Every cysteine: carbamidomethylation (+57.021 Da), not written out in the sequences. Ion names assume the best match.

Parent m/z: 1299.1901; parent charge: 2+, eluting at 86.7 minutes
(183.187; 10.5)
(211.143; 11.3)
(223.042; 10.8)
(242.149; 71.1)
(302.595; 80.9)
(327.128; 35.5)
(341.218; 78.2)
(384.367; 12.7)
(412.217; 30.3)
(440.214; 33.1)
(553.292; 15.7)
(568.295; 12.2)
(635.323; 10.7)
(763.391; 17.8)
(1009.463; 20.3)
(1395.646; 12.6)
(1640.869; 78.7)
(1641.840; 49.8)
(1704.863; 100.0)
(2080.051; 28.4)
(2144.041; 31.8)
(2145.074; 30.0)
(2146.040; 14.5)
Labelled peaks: 211.143 = LP internal | 242.149 = b2+ | 327.128 = PDN internal | 341.218 = b3+ | 440.214 = LPDN internal | 763.391 = b7-NH3+ | 1009.463 = y8+ | 1395.646 = y12+ | 1704.863 = y15+ | 2080.051 = y19-CH4SO+ | 2144.041 = y19+
Likeliest peptide: LQVLPDNIPVLSVEALTTM(ox)GWER
How sure: strong, 90%
Formula: C116H189N29O36S
Calculated mass: 2596.3571 Da
Intensity explained: 55%
Bonds covered: 6 of 22
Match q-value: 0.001
Protein match: Transketolase (ASPBRDRAFT_194499, A0A1L9UPI5)
Protein positions: 603-625
Order not fixed by the main ion series: L1-Q2, P5-I8, P9-L11, S12-A15, L16-R23

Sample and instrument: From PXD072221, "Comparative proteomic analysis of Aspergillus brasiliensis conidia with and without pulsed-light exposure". Taxonomy: Aspergillus brasiliensis CBS 101740. Sample details: strain: CBS 101740; material: conidia; treatment: untreated control; dose: 0 J/cm2. Protease: trypsin. Run on Q Exactive HF.